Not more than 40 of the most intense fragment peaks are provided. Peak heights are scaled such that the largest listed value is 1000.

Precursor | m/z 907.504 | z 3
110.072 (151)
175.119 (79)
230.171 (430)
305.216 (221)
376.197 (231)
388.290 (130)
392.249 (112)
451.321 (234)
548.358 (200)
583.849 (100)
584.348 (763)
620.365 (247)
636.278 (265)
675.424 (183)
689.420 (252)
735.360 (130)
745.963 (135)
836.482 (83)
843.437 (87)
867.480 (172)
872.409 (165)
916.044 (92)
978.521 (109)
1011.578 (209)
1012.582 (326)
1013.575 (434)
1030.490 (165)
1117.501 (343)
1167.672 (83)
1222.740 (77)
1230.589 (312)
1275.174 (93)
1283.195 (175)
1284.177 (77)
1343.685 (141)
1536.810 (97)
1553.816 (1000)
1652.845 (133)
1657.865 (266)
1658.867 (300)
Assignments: 110.072 immonium H; 175.119 y1+; 305.216 tag ion; 376.197 y4+; 392.249 b1+; 584.348 b5++; 620.365 b3+; 636.278 y6+; 689.420 b7++; 735.360 y7+; 745.963 b8++; 872.409 y8+; 916.044 b12-H2O++; 1030.490 y10+; 1117.501 y11+; 1167.672 b5+; 1230.589 y12+; 1343.685 y13+; 1536.810 y15-NH3+; 1553.816 y15+
What it could be:
* [TMTpro]-SLDK[TMTpro]DPLLLSGTHVMEGSGR: 99%
Elemental formula: C105[13C]14H200N28[15N]4O37S
Calculated monoisotopic mass: 2719.4824 Da
Matched intensity: 57%
Bonds covered: 12 of 19
Residues whose order the peaks leave open: L2-D3, K4-D5, P6-L7, G11-T12, M15-E16, G17-G19

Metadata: The sample under study is from Mus musculus. Experimental condition: material: medial prefrontal cortex. The proteins underwent trypsin digestion. Data were collected on Orbitrap Fusion Lumos.